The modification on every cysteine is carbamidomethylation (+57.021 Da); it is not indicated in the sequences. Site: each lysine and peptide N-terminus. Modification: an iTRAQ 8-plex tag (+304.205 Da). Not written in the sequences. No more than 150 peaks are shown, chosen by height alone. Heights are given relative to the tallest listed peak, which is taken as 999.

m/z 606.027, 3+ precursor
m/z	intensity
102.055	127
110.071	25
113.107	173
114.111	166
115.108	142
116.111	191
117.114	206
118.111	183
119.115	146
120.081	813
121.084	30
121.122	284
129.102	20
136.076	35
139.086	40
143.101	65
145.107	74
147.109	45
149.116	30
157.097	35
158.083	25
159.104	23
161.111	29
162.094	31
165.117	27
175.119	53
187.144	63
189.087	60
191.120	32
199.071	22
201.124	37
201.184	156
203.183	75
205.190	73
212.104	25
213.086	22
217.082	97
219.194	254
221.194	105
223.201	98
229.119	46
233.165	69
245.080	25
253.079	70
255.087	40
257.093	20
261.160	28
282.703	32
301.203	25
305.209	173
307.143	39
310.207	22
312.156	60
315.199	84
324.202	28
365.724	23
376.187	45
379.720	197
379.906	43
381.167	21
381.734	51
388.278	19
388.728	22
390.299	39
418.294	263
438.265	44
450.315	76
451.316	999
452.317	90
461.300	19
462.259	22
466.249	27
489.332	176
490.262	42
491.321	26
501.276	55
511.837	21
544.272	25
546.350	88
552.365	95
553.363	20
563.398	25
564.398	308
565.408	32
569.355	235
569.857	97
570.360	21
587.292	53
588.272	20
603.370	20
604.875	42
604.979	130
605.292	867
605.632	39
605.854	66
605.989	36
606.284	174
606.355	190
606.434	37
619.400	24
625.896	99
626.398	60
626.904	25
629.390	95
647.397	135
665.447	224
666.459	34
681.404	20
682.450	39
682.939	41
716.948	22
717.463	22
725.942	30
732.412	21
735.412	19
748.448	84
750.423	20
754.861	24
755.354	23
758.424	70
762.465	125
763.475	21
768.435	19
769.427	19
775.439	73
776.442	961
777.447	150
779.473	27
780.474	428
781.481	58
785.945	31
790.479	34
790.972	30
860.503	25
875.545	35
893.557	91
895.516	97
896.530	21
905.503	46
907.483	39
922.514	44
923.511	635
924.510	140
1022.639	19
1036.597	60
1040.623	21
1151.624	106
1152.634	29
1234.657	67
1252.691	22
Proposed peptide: LAGTQ[+0.9840]FIDTLK [firm]
Share of listed intensity explained: 54%
Cleavages seen: 10 of 10
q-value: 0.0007
Protein: O-acetylhomoserine (PHATRDRAFT_50964, B7G117)
Organism: Phaeodactylum tricornutum
Measured neutral mass: 1815.059 Da
Stretches of unproven order: none
Interpreted peaks: 113.107 [reporter ion], 114.111 [reporter ion], 115.108 [reporter ion], 116.111 [reporter ion], 117.114 [reporter ion], 118.111 [reporter ion], 119.115 [reporter ion], 121.122 [reporter ion], 189.087 [int DT-28], 199.071 [int DT-18], 201.124 [int ID-28], 217.082 [int DT], 229.119 [int ID], 233.165 [int FI-28], 261.160 [int FI], 282.703 [y2(2+)], 305.209 [cleaved tag], 376.187 [int FID], 381.734 [y4-18(2+)], 390.299 [a1], 418.294 [b1], 451.316 [y1], 452.317 [y1 isotope], 489.332 [b2], 546.350 [b3], 564.398 [y2], 629.390 [b4-18], 647.397 [b4], 665.447 [y3], 748.448 [a5], 758.424 [b5-18], 762.465 [y4-18], 763.475 [y4-18 isotope], 776.442 [b5], 777.447 [b5 isotope], 780.474 [y4], 781.481 [y4 isotope], 875.545 [y5-18], 893.557 [y5], 895.516 [a6], 905.503 [b6-18], 923.511 [b6], 924.510 [b6 isotope], 1036.597 [b7], 1040.623 [y6], 1151.624 [b8], 1152.634 [b8 isotope], 1234.657 [b9-18]

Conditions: This sample is of Phaeodactylum tricornutum origin. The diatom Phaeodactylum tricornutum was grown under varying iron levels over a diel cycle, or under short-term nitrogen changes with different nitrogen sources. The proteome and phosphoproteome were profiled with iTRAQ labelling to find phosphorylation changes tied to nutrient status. Trypsin digestion, iTRAQ 8-plex labelling, fractionation, IMAC phosphopeptide enrichment for phospho runs, LC-MS/MS on LTQ Orbitrap Velos or Velos Pro. The protease here was trypsin. MS instrument: LTQ Orbitrap Velos.